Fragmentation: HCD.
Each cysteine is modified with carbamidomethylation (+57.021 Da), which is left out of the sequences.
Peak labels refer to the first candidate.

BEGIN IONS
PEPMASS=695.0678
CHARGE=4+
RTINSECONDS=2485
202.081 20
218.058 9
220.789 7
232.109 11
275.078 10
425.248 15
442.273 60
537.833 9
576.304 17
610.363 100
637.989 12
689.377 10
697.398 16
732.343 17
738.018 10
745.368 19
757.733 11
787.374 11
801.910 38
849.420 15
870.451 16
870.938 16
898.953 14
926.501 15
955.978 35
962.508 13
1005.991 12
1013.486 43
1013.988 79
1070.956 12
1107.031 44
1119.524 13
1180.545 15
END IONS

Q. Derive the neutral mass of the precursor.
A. It is 2776.242 Da, since (m/z − 1.00728) × 4 gives that value.

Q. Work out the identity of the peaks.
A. 442.273 y4, 610.363 y6, 697.398 y7, 926.501 y9, 745.368 y13^2, 801.910 y14^2, 870.451 y15^2, 898.953 y16^2, 955.978 y17^2, 1013.486 y18^2, 738.018 y19^3, 202.081 b3, 425.248 y4-NH3, 218.058 int. GC, 275.078 int. GGC, 1013.988 y18^2 isotope

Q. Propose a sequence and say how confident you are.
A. GSGGCFWDNGHLYREDQTSPAPGLR (confidence 99%)

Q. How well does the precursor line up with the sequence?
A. Since the calculated m/z is 695.0676, the error works out to +0.3 ppm.

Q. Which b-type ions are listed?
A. b3.

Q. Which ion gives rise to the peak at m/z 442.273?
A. Peak m/z 442.273 -> y4: the last 4 residues (PGLR), charge 1+.

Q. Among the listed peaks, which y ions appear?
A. y4, y6, y7, y9, y13, y14, y15, y16, y17, y18 and y19.